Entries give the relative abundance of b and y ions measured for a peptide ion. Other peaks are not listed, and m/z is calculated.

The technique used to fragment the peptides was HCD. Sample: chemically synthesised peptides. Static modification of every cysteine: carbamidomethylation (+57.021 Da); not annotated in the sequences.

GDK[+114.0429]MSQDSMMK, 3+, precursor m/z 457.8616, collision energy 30
957.384 (0.100) (y8)
826.343 (0.440) (y7)
739.311 (0.280) (y6)
633.266 (0.080) (b5)
613.236 (0.050) (b10 2+)
611.253 (1.000) (y5)
600.265 (0.040) (y9 2+)
546.234 (0.240) (b4)
496.226 (0.510) (y4)
415.194 (0.720) (b3)
409.194 (0.210) (y3)
278.153 (0.420) (y2)
173.056 (0.200) (b2)
147.113 (0.490) (y1)

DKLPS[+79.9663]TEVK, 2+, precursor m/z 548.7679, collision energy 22
950.423 (0.110) (b8)
853.407 (0.540) (y7)
851.355 (0.170) (b7)
740.323 (0.980) (y6)
491.254 (0.310) (y8 2+)
476.271 (0.080) (y4)
454.266 (0.060) (b4)
357.213 (1.000) (b3)
246.181 (0.330) (y2)
244.129 (0.680) (b2)
147.113 (0.160) (y1)

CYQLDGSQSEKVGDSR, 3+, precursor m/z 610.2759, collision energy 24
834.895 (0.087) (y15 2+)
784.338 (0.130) (b14 2+)
753.363 (1.000) (y14 2+)
689.334 (0.783) (y13 2+)
680.271 (0.087) (b5)
632.792 (0.478) (y12 2+)
575.278 (0.261) (y11 2+)
565.244 (0.087) (b4)
452.160 (0.217) (b3)
324.101 (0.217) (b2)
262.151 (0.348) (y2)